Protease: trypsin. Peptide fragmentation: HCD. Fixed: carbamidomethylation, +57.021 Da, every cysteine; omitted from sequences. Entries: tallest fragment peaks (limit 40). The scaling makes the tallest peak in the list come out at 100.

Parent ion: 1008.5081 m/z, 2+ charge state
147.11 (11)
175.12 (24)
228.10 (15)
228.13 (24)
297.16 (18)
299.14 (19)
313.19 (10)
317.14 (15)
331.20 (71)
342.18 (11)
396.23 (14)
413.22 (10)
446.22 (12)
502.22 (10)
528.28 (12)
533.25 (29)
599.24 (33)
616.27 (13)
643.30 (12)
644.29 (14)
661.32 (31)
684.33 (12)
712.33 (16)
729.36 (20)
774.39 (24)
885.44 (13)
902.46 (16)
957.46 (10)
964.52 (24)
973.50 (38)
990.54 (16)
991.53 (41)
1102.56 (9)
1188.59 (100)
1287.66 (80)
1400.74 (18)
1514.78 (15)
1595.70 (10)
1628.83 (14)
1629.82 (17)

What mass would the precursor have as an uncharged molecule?
Taking the proton mass 1.00728 off the m/z and then multiplying by 2 gives 2015.002 Da.

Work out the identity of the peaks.
y1 147.11
y3 331.20
y4 446.22
y5 533.25
y6 661.32
y8 902.46
y9 973.50
y11 1188.59
y12 1287.66
y13 1400.74
y14 1514.78
y15 1628.83
b4 317.14
b6 502.22
b7 616.27
b8 729.36
y3-H2O 313.19
y6-H2O 643.30
y6-NH3 644.29
y8-NH3 885.44
b3-H2O 228.10
b4-H2O 299.14
b7-NH3 599.24
b8-NH3 712.33
NI internal 228.13
NNI internal 342.18
ANNI internal 413.22

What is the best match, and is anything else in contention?
ASSAANNIVSQAQLQSDPSK
Confidence in the match: 99%

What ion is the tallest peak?
The peak at m/z 1188.59 belongs to y11, i.e. the last 11 residues (SQAQLQSDPSK), charge 1+.

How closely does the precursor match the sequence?
Compared with the calculated m/z (1008.5033), the error amounts to +4.8 ppm.